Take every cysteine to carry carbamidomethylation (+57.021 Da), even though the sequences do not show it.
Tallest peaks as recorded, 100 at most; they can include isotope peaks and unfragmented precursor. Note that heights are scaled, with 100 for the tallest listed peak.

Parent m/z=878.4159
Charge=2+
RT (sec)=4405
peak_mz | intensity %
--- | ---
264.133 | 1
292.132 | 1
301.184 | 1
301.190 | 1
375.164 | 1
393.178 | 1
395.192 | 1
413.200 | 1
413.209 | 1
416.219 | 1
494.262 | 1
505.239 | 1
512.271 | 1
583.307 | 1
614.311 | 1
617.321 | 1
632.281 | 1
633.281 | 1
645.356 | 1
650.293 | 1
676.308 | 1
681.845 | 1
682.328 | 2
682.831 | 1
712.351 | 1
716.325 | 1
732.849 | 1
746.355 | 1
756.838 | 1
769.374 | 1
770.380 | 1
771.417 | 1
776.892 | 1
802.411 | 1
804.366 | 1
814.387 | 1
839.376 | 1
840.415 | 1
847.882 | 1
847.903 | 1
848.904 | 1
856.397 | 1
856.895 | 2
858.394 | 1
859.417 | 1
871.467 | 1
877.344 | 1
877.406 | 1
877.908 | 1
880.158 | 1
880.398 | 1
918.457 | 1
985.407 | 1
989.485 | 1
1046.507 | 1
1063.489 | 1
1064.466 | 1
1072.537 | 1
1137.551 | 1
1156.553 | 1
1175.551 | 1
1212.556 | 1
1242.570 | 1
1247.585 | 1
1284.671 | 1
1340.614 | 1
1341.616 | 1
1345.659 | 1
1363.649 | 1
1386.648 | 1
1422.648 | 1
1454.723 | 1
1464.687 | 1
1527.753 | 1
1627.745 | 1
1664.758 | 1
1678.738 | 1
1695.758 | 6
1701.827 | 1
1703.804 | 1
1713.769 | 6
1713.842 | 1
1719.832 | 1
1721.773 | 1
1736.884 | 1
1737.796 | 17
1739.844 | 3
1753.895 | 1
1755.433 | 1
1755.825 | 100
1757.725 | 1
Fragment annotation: 301.18 -> y3 +GPK, 416.22 -> y4 +D, 771.42 -> y7 +LIE, 1363.65 -> y13, 682.33 -> y13++, 1464.69 -> y14 +T, 732.85 -> y14++, 1627.75 -> y15 +Y, 814.39 -> y15++, 292.13 -> b2 +QY, 393.18 -> b3 +T, 985.41 -> b9, 1340.61 -> b12 +LIE, 1345.66 -> y13-H2O, 375.16 -> b3-H2O, 676.31 -> b6-H2O, 264.13 -> a2, 1755.83 -> prec, 682.83 -> y13++ M+1, 1341.62 -> b12 M+1
Sequence: QYTPGFPGDLIEDGPK plus a sodium ion in place of a proton (+21.982 Da), site not determined, 0.40
Observed mass: 1754.817 Da

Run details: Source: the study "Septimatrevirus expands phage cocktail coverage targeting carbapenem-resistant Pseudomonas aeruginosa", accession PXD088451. Proteins were subjected to digestion with trypsin. The instrument was timsTOF HT.